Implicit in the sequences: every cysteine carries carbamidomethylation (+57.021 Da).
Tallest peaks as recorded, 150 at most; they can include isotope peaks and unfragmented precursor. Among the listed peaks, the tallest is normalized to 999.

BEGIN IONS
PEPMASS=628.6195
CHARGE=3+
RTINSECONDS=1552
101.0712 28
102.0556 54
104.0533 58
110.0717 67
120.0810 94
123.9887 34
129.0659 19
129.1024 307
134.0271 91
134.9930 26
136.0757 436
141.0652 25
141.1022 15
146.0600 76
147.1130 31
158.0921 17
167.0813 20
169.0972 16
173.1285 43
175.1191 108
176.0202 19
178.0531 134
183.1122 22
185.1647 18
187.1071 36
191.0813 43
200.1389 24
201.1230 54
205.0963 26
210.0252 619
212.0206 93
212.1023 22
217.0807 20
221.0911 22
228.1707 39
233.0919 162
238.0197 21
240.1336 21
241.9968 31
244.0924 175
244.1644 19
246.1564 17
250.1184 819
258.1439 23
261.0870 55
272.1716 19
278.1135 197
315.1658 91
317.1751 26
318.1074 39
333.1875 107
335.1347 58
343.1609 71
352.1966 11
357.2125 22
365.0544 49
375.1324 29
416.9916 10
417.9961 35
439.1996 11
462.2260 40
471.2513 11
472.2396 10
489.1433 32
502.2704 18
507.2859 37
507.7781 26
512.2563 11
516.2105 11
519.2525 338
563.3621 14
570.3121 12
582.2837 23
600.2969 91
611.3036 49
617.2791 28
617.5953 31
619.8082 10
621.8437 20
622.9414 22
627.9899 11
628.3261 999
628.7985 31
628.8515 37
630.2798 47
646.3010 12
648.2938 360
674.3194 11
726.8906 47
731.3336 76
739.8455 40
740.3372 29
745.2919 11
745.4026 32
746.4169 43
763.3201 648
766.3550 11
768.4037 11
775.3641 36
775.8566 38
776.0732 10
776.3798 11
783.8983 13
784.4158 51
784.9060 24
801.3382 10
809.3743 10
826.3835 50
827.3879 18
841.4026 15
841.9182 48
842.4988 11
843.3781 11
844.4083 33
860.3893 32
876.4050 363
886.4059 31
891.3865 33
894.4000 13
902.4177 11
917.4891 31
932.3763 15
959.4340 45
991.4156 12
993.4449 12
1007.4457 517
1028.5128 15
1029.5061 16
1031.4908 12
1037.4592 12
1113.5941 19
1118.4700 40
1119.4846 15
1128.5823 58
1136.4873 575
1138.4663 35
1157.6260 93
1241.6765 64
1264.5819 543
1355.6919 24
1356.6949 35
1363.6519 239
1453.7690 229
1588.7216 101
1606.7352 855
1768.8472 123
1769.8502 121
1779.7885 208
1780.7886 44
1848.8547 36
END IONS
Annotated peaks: 101.0712 is internal-GA-CO, 102.0556 is imm. E, 104.0533 is imm. M, 129.0659 is internal-GA, 136.0757 is imm. Y, 158.0921 is y1-NH3, 175.1191 is y1, 217.0807 is internal-ES, 221.0911 is internal-YG, 228.1707 is internal-VK, 240.1336 is internal-KE-H2O, 244.0924 is internal-GAD, 246.1564 is y2, 250.1184 is a2, 258.1439 is internal-KE, 261.0870 is b2-NH3, 278.1135 is b2, 318.1074 is b3-NH3, 333.1875 is y3, 335.1347 is b3, 343.1609 is internal-GADV, 357.2125 is internal-VKE, 462.2260 is y4, 472.2396 is internal-DVKE, 502.2704 is internal-KEMI, 519.2525 is y5, 622.9414 is p-NH3³⁺, 630.2798 is y6-H2O, 648.2938 is y6, 731.3336 is b7-NH3, 739.8455 is y13²⁺, 763.3201 is y7, 766.3550 is y14-H2O²⁺, 775.3641 is y14²⁺, 876.4050 is y8, 991.4156 is b9-NH3, 1007.4457 is y9, 1118.4700 is y10-H2O, 1136.4873 is y10, 1264.5819 is y11, 1363.6519 is y12, 1588.7216 is y15-H2O, 1606.7352 is y15
Likeliest peptide: NYGADVKEMIDEGESAR
Confidence: 0.99
Precursor mass error: -0.0 ppm; Intensity explained: 55%; Bonds covered: 15 of 16; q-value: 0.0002; Protein: Uncharacterized protein (ACA1_076190, L8GNG8); Residues: 74-90; Taxon: Acanthamoeba castellanii; Stretches of unproven order: N1-Y2

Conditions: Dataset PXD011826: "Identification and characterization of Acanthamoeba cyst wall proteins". The biological material was derived from Acanthamoeba castellanii str. Neff. Digestion of the proteins employed trypsin.